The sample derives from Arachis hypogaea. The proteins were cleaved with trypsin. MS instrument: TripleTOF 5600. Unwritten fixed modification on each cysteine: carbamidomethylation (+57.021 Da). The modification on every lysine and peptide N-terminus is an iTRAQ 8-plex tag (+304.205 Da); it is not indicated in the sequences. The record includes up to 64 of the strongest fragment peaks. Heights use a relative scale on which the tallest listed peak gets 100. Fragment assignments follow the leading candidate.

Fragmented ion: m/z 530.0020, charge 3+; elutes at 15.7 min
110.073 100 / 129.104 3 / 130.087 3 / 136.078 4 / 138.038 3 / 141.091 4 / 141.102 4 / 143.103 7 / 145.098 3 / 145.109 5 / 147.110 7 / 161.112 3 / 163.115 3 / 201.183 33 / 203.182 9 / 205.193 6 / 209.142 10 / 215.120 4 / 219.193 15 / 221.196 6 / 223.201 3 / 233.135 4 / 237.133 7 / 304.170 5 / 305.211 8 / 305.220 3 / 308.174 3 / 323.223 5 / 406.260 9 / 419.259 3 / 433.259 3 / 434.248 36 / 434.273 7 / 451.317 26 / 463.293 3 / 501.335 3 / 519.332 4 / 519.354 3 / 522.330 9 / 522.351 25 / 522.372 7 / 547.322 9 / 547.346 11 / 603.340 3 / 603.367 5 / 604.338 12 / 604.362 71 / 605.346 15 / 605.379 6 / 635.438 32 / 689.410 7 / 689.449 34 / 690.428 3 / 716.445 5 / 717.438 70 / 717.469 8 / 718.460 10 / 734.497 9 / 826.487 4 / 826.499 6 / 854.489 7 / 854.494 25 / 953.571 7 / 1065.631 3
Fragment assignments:
| m/z | ion |
|---|---|
| 110.073 | imm H |
| 604.362 | b3 |
| 717.438 | b4 |
| 434.248 | b1 |
| 689.449 | a4 |
| 635.438 | y3 |
| 451.317 | y1 |
| 522.351 | y2 |
| 854.494 | b5 |
| 547.346 | b2 |
| 734.497 | y4 |
| 406.260 | a1 |
| 305.211 | whole tag |
| 717.469 | y4-NH3 |
| 953.571 | b6 |
| 237.133 | int. HV |
| 826.499 | a5 |
| 519.354 | a2 |
Peptide call: ELGLHVIAK
Confidence in the match: secure, 99%
Also possible: none found
Molecular formula: C59[13C]14H126N18[15N]2O18 | Monoisotopic mass: 1586.9969 Da | Intensity explained: 63%